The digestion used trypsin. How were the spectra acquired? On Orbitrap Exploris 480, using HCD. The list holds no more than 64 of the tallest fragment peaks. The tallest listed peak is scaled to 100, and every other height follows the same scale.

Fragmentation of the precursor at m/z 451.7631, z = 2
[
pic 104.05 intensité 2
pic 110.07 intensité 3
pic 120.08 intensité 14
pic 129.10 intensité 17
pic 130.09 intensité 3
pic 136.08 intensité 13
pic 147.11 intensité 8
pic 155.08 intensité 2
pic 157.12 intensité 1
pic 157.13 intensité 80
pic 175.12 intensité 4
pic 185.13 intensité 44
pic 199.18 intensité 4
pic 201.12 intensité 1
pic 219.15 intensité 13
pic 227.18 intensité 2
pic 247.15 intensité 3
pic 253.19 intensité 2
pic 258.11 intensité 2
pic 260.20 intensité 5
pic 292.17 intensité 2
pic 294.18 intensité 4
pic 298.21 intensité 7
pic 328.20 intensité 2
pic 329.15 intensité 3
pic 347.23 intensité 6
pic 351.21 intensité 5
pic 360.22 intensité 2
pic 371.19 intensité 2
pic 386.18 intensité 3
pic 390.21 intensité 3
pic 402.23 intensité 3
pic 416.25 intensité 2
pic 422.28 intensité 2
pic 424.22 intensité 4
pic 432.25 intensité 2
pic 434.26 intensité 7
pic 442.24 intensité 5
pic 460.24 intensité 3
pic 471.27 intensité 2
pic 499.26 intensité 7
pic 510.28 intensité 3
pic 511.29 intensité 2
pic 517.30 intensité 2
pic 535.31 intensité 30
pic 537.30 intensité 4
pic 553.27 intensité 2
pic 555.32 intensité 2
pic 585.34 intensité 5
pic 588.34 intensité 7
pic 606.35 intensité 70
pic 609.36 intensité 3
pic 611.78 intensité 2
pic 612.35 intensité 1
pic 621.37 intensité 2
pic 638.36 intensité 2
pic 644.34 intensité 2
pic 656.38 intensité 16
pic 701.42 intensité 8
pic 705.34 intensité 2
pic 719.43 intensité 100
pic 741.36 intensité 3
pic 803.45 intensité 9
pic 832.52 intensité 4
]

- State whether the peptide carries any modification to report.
  No modification to report.

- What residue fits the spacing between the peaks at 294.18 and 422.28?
  The step is 128.10; lysine (K) has residue mass 128.09 and matches it.

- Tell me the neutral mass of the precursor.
  901.512 Da, which is the difference m/z − 1.00728 multiplied by 2.

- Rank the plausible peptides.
  VFAYKFK [99%]

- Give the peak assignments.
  [(120.08, "imm. F"), (129.10, "y1-H2O"), (130.09, "y1-NH3"), (136.08, "imm. Y"), (147.11, "y1"), (219.15, "a2"), (247.15, "b2"), (294.18, "y2"), (402.23, "y6++"), (422.28, "y3"), (585.34, "y4"), (656.38, "y5"), (803.45, "y6")]
Apparently also in the isolation window: ALLATSSLK, 2+, precursor 452.28. Ions: b2 185.13, y2 260.20, b3 298.21, y3 347.23, y4 434.26, y5 535.31, y6 606.35, y7 719.43, y8 832.52